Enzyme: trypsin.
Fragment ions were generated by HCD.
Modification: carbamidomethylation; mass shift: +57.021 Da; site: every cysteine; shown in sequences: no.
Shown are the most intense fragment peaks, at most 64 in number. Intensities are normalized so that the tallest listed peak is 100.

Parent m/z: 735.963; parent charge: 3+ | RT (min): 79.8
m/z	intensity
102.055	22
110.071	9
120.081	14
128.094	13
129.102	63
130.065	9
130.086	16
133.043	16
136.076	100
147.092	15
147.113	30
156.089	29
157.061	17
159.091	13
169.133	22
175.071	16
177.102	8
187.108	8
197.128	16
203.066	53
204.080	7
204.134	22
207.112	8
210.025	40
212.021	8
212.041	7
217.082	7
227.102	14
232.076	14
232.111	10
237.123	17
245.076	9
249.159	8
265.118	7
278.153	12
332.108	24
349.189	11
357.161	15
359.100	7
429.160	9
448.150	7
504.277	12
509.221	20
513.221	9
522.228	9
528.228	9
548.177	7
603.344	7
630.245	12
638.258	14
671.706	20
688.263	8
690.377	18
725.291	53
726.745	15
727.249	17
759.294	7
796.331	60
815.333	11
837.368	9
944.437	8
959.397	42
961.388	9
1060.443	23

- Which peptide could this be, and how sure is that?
  SDEPVCASDNATYASECAMK
Confidence: 99%

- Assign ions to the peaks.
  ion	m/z
immonium E	102.055
y1-H2O	129.102
y1-NH3	130.086
immonium C(cam)	133.043
immonium Y	136.076
y1	147.113
int(PV-CO)	169.133
a2	175.071
int(PV)	197.128
b2	203.066
int(CA-CO)	204.080
int(SE)	217.082
int(EP)	227.102
int(CA)	232.076
int(TY-CO)	237.123
int(DE)	245.076
int(TY)	265.118
y2	278.153
b3	332.108
y3	349.189
int(PVC)	357.161
b4	429.160
int(ASEC)	448.150
y4	509.221
b5	528.228
y5	638.258
b6	688.263
y6	725.291
b7	759.294
y7	796.331
y8	959.397
y9	1060.443

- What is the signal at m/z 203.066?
  The ion at m/z 203.066 is b2, corresponding to the first 2 residues (SD), charge 1+.